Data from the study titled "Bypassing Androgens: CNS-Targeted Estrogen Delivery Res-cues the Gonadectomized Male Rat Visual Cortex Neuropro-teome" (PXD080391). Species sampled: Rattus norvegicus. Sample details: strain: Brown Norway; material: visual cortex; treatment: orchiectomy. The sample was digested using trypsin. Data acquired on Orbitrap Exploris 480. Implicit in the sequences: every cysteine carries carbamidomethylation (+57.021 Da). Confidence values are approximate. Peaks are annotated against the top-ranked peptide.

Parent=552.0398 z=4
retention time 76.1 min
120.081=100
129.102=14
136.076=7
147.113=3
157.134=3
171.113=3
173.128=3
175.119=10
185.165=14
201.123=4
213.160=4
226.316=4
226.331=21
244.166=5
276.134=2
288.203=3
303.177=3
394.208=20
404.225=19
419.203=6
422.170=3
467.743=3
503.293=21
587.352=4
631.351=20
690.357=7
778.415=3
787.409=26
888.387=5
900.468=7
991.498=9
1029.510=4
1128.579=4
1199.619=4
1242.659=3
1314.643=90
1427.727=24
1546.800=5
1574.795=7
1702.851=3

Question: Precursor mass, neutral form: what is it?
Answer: 2204.130 Da; that is (m/z − 1.00728) times 4.

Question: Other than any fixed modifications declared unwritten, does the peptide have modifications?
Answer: Negative.

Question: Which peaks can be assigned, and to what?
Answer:
175.12	y1 +R
303.18	y2 +Q
404.23	y3 +T
503.29	y4 +V
631.35	y5 +Q
778.42	y6 +F
419.20	b3 +FRD
900.47	b7
1029.51	b8 +E
1128.58	b9 +V
1199.62	b10 +A
1314.64	b11 +D
1427.73	b12 +L
1574.80	b13 +F
1702.85	b14 +Q
1546.80	a13
171.11	internal VA
173.13	internal VT-CO
201.12	internal VT
276.13	internal FQ
120.08	imm F

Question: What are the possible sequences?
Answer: FRDLRPDEVADLFQVTQR
Confidence: 99%

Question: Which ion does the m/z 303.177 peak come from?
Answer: m/z: 303.177 | Ion: y2 | Description: the last 2 residues (QR), charge 1+

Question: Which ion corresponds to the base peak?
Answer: The ion at m/z 120.081 is imm F, corresponding to the immonium ion of phenylalanine.